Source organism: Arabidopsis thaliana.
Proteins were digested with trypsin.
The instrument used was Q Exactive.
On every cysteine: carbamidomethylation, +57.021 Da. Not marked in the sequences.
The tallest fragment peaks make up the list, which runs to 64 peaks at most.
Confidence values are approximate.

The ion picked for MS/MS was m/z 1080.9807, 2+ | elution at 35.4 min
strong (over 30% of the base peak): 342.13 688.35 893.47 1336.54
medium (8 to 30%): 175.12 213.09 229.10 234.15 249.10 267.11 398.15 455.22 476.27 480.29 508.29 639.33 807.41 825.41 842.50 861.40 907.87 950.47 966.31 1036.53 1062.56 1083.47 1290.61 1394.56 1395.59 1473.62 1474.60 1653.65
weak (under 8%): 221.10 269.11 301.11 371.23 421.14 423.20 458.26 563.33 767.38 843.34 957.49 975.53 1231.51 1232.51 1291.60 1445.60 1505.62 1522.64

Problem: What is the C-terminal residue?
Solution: Residue: lysine (K).

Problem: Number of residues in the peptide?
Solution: It contains 17 residues.

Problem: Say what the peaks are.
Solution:
234.15 → y2 +SK
476.27 → y4 +EI
688.35 → y6 +PD
825.41 → y7 +H
1231.51 → y10 +CMD
1394.56 → y11 +Y
1522.64 → y12 +Q
1653.65 → y13 +M
371.23 → b3 +LKE
508.29 → b4 +H
639.33 → b5 +M
767.38 → b6 +Q
1336.54 → b10
1473.62 → b11 +H
843.34 → b13^2 +PD
907.87 → b14^2 +E
458.26 → y4-H2O
807.41 → y7-H2O
1505.62 → y12-NH3
480.29 → a4
342.13 → internal PDE
398.15 → internal EHM
455.22 → internal PDEI

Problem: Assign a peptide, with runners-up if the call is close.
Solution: LKEHMQYCMDHPDEISK
Certainty: 99%

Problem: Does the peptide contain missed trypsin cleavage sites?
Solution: missed=1; after K2.

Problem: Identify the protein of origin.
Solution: Vesicle-associated membrane protein 721 (VAMP721, Q9ZTW3), residues 114 to 130 (not unique: other genes encoding it, 4).

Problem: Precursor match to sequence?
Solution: Error in ppm: +1.4 (calculated m/z 1080.9792).

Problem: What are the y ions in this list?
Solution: y2, y4, y6, y7, y10, y11, y12 and y13.